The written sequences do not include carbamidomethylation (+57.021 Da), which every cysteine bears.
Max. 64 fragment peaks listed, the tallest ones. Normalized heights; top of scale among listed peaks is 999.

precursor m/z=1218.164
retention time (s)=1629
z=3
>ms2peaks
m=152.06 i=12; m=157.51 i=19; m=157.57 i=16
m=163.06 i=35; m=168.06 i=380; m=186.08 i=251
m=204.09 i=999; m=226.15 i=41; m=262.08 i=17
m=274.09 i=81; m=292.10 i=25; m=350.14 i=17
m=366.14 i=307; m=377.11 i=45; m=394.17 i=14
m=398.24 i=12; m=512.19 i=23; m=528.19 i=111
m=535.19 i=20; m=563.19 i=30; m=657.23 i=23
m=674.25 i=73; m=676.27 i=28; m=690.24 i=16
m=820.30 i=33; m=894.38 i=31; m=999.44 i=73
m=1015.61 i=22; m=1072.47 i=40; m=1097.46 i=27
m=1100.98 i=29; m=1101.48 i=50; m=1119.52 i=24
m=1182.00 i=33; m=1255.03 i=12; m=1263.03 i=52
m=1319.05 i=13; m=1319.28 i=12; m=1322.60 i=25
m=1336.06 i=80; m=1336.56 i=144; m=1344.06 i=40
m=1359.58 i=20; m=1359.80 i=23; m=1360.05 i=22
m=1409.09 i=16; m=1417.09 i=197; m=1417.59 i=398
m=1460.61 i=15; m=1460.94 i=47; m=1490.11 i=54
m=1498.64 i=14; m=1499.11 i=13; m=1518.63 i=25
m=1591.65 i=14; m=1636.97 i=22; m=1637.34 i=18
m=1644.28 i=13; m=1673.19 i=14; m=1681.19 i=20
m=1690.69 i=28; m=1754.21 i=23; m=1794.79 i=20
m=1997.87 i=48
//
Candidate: TCDWLPKPN[Glycan:HexNAc3Hex5Fuc1NeuAc1]MSASCK via the M+1 peak
Certainty: 90%
Also possible: none
Modified residues: an N-glycan of composition HexNAc3Hex5Fuc1NeuAc1 on N9 | Cleavages seen: 6 of 14
Marked peaks: HexNAc 204.09 | HexNAc-2H2O 168.06 | HexHexNAc 366.14 | HexNAc-H2O 186.08 | Hex2HexNAc 528.19 | NeuAc-H2O 274.09 | Y1++ 999.44 | Y4++ 1263.03 | Y2++ iso1 1101.48 | Y1 1997.87 | b3 377.11 | int. PK 226.15 | Y1+Fuc++ 1072.47 | Y5++ 1344.06 | Y3++ 1182.00 | y8 894.38 | b4 563.19 | Y2++ 1100.98 | b5 676.27 | NeuAc 292.10 | y10 1119.52 | HexHexNAcFuc 512.19 | HexHexNAcNeuAc 657.23 | Y0 1794.79 | a4 535.19 | b2 262.08 | y3 394.17

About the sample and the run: The peptides result from digestion with trypsin. MS/MS fragmentation: HCD.